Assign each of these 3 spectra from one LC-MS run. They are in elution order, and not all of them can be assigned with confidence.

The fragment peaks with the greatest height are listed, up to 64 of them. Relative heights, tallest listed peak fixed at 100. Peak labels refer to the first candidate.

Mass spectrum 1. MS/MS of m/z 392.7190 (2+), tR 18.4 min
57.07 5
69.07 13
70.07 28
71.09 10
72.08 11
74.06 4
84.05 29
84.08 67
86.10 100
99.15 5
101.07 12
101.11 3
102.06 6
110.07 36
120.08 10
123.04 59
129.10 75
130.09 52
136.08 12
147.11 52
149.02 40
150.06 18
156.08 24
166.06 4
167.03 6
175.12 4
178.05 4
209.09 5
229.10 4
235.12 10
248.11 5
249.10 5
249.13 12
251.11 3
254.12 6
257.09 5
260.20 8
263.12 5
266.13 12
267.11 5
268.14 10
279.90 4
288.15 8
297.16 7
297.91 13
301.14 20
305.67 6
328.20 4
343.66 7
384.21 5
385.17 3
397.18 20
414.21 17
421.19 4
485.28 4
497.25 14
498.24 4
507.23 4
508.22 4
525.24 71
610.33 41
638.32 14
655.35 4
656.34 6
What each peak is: no assignments
Match: unassigned

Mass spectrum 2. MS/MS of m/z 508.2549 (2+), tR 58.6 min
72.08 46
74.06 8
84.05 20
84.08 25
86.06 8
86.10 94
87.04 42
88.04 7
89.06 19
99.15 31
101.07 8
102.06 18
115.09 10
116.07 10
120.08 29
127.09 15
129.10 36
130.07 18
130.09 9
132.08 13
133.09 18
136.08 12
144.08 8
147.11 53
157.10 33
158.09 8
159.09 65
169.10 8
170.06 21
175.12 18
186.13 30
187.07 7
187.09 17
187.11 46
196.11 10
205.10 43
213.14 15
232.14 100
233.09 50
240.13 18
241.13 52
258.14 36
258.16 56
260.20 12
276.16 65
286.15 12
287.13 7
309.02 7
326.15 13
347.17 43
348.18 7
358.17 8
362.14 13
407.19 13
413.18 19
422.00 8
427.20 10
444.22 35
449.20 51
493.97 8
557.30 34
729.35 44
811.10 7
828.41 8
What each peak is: 175.12 is y1+; 232.14 is y2+; 347.17 is y3+; 444.22 is y4+; 729.35 is y7+; 286.15 is b2+; 158.09 is y1-NH3+; 427.20 is y4-NH3+; 326.15 is b3-NH3+; 102.06 is a1+; 72.08 is immonium V; 84.05 is immonium E-H2O; 88.04 is immonium D
Match: ERGEVPDGR isolated at M+1
How sure: almost certain
Backbone bonds with an ion: 5 of 8

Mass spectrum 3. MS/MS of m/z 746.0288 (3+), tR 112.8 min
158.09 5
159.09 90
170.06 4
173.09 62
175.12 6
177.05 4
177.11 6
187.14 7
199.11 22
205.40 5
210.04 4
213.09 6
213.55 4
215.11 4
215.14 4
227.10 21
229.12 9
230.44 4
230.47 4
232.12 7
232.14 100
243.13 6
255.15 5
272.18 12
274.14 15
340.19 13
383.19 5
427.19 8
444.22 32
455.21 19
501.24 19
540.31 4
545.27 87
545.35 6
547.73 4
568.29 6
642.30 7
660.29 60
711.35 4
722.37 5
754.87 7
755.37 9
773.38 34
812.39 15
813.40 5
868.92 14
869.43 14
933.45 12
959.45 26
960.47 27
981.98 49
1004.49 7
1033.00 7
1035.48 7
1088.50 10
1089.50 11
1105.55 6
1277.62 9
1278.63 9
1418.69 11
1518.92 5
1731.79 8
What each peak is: 175.12 is y1+; 232.14 is y2+; 444.22 is y4+; 545.27 is y5+; 660.29 is y6+; 773.38 is y7+; 959.45 is y8+; 1088.50 is y9+; 812.39 is y14++; 868.92 is y15++; 933.45 is y16++; 981.98 is y17++; 173.09 is b2+; 274.14 is b3+; 1277.62 is b12+; 158.09 is y1-NH3+; 215.11 is y2-NH3+; 427.19 is y4-NH3+; 755.37 is y7-H2O+; 187.14 is int TL-CO; 199.11 is int TP; 213.09 is int PD; 215.14 is int TL; 227.10 is int PE; 229.12 is int ID; 243.13 is int EI; 340.19 is int PEI; 159.09 is immonium W; 1089.50 is y9+ M+1; 1278.63 is b12+ M+1
Match: TATPEIDLATLEWIDTPDGR and a sodium ion in place of a proton (+21.982 Da), position not fixed by the fragments
How sure: highly likely

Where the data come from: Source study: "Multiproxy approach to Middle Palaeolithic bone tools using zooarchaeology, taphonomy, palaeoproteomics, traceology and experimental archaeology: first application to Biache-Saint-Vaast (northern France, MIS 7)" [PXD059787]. Middle Palaeolithic bone tools from an archaeological site in northern France were studied with a combined zooarchaeological, taphonomic, palaeoproteomic, use-wear and experimental approach. Palaeoproteomics was used to identify the animal taxa (bovids, rhinoceroses, cervids) chosen as raw material for the tools. Each run is one archaeological bone specimen. Peptides were produced with trypsin as the protease. Spectra were acquired by HCD fragmentation.